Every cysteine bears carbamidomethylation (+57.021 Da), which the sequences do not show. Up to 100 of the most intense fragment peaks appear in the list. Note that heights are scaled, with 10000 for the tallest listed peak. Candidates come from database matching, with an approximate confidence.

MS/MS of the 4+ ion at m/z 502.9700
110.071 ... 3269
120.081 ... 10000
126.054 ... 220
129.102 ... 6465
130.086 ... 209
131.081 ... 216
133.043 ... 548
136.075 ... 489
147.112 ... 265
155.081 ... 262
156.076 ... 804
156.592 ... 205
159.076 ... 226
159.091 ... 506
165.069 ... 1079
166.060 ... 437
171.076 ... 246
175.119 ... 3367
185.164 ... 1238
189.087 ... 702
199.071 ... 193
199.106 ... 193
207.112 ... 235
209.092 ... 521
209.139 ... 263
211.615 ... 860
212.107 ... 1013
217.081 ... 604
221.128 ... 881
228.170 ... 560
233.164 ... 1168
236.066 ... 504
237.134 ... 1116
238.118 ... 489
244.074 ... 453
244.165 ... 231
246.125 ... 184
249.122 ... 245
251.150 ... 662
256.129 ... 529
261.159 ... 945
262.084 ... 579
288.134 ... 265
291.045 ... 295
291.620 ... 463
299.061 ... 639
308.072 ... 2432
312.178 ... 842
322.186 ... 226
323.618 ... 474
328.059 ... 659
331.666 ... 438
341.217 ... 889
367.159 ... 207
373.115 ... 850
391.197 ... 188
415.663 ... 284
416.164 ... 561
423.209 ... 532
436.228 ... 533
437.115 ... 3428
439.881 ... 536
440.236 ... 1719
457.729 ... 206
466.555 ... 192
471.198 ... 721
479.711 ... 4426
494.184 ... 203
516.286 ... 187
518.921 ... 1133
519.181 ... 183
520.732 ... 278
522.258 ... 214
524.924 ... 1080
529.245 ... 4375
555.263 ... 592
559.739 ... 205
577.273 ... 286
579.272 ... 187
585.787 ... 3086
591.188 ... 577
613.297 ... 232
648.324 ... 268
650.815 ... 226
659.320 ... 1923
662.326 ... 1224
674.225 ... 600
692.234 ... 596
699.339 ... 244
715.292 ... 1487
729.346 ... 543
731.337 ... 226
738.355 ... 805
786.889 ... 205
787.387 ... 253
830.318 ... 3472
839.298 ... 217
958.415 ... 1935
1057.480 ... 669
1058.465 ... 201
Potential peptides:
- M(ox)CEPGTFLVKDCDQHR: probable, 90%
Elemental formula: C82H129N25O28S3
Theoretical neutral mass: 2007.8601 Da
Error: -4.6 ppm
Backbone bonds with an ion: 14 of 15
From protein: CD27 antigen (CD27, P26842)
Protein positions: 42-57
Observed mass: 2007.851 Da
Order not fixed by the main ion series: M1-C2
Ion assignments:
- 175.119: y1
- 312.178: y2
- 156.592: y2^2+
- 440.236: y3
- 555.263: y4
- 715.292: y5
- 830.318: y6
- 415.663: y6^2+
- 958.415: y7
- 479.711: y7^2+
- 1057.480: y8
- 529.245: y8^2+
- 585.787: y9^2+
- 659.320: y10^2+
- 439.881: y10^3+
- 738.355: y12^2+
- 524.924: y13^3+
- 308.072: b2
- 437.115: b3
- 591.188: b5
- 692.234: b6
- 839.298: b7
- 423.209: y3-NH3
- 212.107: y3-NH3^2+
- 471.198: y7-NH3^2+
- 520.732: y8-NH3^2+
- 577.273: y9-NH3^2+
- 729.346: y12-H2O^2+
- 244.074: b2-CH4SO
- 373.115: b3-CH4SO
- 674.225: b6-H2O
- 131.081: GT-CO internal
- 155.081: PG internal
- 159.076: GT internal
- 221.128: TF-CO internal
- 228.170: VK internal
- 233.164: FL-CO internal
- 238.118: PGT-H2O internal
- 249.122: TF internal
- 256.129: PGT internal
- 261.159: FL internal
- 110.071: immonium H
- 120.081: immonium F
- 133.043: immonium C(cam)

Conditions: Material from Homo sapiens was analysed. Sample conditions: material: urine; clinical group: healthy; extract: protein fraction (ultrafiltration retentate, digested); fraction: fraction 7-9; method: LC-MS/MS, Q Exactive. Frag. method: HCD.